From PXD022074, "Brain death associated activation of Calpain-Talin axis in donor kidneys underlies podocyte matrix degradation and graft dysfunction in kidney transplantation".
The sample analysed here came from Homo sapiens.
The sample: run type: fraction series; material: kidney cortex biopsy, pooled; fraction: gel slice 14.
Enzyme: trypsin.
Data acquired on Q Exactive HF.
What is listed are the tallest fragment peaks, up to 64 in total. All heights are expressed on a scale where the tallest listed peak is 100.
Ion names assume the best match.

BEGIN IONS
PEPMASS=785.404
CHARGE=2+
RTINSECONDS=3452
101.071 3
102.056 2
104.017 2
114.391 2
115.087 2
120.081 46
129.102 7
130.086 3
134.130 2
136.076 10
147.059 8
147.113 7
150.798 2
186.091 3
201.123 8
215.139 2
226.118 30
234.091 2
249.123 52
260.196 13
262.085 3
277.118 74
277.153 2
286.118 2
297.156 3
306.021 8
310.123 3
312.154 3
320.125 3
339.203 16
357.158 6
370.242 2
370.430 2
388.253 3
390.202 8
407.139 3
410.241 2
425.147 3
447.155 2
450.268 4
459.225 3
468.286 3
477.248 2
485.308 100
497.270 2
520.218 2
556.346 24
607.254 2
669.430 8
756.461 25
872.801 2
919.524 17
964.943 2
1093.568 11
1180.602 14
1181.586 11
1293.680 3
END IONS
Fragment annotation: 147.11 is y1+ +K, 260.20 is y2+ +I, 388.25 is y3+ +Q, 485.31 is y4+ +P, 556.35 is y5+ +A, 669.43 is y6+ +L, 756.46 is y7+ +S, 919.52 is y8+ +Y, 1093.57 is y9+ +C[Propionamide], 1180.60 is y10+ +S, 1293.68 is y11+ +L, 277.12 is b2+ +FE, 390.20 is b3+ +L, 129.10 is y1-H2O+, 130.09 is y1-NH3+, 370.24 is y3-H2O+, 468.29 is y4-NH3+, 459.23 is b4-H2O+, 249.12 is a2+, 201.12 is internal LS, 226.12 is internal PQ, 234.09 is internal SC[Propionamide]-CO, 262.09 is internal SC[Propionamide], 297.16 is internal APQ, 339.20 is internal PQI, 407.14 is internal SC[Propionamide]Y-H2O, 410.24 is internal LAPQ, 425.15 is internal SC[Propionamide]Y, 101.07 is immonium Q, 102.06 is immonium E, 120.08 is immonium F, 136.08 is immonium Y
Call: FELSC[Propionamide]YSLAPQIK
Posterior probability: 90%
Intensity explained: 87%
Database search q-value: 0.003
Protein match: Argininosuccinate synthase (ASS1, P00966)
Residues: 128-140
Taxon: Homo sapiens
Observed mass: 1568.793 Da
Order not fixed by the main ion series: F1-E2